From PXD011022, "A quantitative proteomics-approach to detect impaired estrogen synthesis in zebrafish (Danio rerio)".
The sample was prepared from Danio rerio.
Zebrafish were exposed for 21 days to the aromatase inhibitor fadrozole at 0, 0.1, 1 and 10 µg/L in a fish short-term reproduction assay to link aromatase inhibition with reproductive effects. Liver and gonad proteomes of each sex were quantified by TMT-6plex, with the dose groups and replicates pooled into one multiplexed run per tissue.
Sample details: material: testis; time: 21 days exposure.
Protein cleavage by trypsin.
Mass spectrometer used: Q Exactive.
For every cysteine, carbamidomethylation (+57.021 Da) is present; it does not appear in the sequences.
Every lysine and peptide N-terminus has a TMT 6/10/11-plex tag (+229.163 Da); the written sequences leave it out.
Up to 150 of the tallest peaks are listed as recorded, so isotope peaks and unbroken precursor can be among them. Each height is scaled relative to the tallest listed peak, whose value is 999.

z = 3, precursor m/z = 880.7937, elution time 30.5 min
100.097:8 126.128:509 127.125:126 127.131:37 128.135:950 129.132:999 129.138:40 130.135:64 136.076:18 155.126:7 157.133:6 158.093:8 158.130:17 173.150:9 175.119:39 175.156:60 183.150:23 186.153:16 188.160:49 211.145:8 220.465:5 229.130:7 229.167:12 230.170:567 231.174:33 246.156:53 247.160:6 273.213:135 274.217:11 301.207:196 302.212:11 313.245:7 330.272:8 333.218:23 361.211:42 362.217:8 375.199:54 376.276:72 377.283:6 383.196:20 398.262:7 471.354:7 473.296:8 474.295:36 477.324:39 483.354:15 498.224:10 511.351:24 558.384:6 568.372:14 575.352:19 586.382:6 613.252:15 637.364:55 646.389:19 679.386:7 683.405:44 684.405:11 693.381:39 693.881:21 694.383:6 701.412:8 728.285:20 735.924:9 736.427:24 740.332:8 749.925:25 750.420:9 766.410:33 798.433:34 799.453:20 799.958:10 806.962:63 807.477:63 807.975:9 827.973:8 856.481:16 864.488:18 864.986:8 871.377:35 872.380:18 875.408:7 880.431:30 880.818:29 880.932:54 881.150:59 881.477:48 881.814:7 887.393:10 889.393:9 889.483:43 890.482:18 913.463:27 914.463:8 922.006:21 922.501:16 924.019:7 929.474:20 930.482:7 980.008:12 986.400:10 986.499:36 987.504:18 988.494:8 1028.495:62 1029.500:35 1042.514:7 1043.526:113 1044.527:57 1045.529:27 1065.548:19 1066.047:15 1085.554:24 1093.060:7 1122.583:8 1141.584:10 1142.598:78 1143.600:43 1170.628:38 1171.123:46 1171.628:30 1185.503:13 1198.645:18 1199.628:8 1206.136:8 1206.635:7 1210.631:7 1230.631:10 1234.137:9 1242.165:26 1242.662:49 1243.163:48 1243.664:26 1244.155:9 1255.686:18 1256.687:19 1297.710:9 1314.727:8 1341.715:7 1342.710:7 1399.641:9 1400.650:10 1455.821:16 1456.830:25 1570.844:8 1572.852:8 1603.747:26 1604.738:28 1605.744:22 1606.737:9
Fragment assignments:
126.128 → tag reporter
127.125 → tag reporter
127.131 → tag reporter
128.135 → tag reporter
129.132 → tag reporter
129.138 → tag reporter
130.135 → tag reporter
136.076 → imm Y
273.213 → a1
274.217 → a1 13C
301.207 → b1
302.212 → b1 13C
375.199 → y4-NH3^2+
376.276 → y1
377.283 → y1 13C
383.196 → int. PLGD
398.262 → b2
477.324 → y2
483.354 → a3
498.224 → int. PLGDD
511.351 → b3
568.372 → b4
586.382 → int. DKI
613.252 → int. PLGDDD
637.364 → y3
683.405 → b5
684.405 → b5 13C
693.381 → b9^2+
693.881 → b9^2+ 13C
694.383 → b9^2+ 13C2
701.412 → int. DDKI
749.925 → b10^2+
766.410 → y4
798.433 → b6
799.453 → b11^2+
799.958 → b11^2+ 13C
806.962 → y10^2+
827.973 → b12^2+
856.481 → b13^2+
864.488 → y11^2+
864.986 → y11^2+ 13C
880.818 → p^3+
881.150 → p^3+ 13C
881.477 → p^3+ 13C2
881.814 → p^3+ 13C3
913.463 → b7
914.463 → b7 13C
922.006 → y12^2+
922.501 → y12^2+ 13C
929.474 → y5
930.482 → y5 13C
986.499 → y6
987.504 → y6 13C
1028.495 → b8
1029.500 → b8 13C
1043.526 → y7
1044.527 → y7 13C
1045.529 → y7 13C2
1065.548 → y15^2+
1066.047 → y15^2+ 13C
1142.598 → y8
1143.600 → y8 13C
1170.628 → y17^2+
1171.123 → y17^2+ 13C
1171.628 → y17^2+ 13C2
1255.686 → y9
1256.687 → y9 13C
Candidates:
1. APLGDDDDKIVGGYECTK	firm, 99%
Chemical formula: C106[13C]12H189N24[15N]3O38S
Calculated monoisotopic mass: 2639.3721 Da
Precursor mass error: -4.9 ppm
Intensity explained: 70%
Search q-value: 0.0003
From protein: trypsin (prss1, Q561Z7)
Species: Danio rerio
Measured neutral mass: 2639.359 Da